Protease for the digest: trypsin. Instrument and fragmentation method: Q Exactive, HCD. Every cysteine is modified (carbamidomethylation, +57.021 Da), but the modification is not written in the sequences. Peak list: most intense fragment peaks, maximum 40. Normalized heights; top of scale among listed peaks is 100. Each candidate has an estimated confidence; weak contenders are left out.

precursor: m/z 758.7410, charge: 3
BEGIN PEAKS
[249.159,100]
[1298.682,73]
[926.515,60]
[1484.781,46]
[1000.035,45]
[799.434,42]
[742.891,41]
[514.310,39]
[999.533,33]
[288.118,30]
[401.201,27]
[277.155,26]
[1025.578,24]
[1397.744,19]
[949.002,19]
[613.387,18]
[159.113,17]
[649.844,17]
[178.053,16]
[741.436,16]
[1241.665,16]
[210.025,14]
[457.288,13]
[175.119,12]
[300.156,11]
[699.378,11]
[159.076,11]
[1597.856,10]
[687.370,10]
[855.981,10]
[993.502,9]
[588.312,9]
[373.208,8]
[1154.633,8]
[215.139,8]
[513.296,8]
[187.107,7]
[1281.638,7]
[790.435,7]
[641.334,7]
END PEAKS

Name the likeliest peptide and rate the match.
YLTGEIISVGSEVGQQVGPGKR (prob. 0.99)

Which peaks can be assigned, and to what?
159.076 int(TG), 159.113 int(SV-CO), 175.119 y1, 187.107 int(SV), 215.139 int(LT), 249.159 a2, 277.155 b2, 288.118 int(TGE), 300.156 int(GEI), 401.201 int(LTGE), 457.288 y4, 513.296 y10^2+, 514.310 y5, 641.334 y13-NH3^2+, 649.844 y13^2+, 699.378 y14^2+, 741.436 y7, 742.891 y15^2+, 790.435 b7, 799.434 y16^2+, 855.981 y17^2+, 926.515 y9, 949.002 y19^2+, 999.533 y20^2+, 1000.035 y20^2+ 13C, 1025.578 y10, 1154.633 y11, 1241.665 y12, 1298.682 y13, 1397.744 y14, 1484.781 y15, 1597.856 y16

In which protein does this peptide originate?
10 kDa chaperonin 2, chloroplastic (CPN10-2, O80504), residues 86 to 107 (shared; other genes: 1).

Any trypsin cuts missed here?
After K21; 1 in total.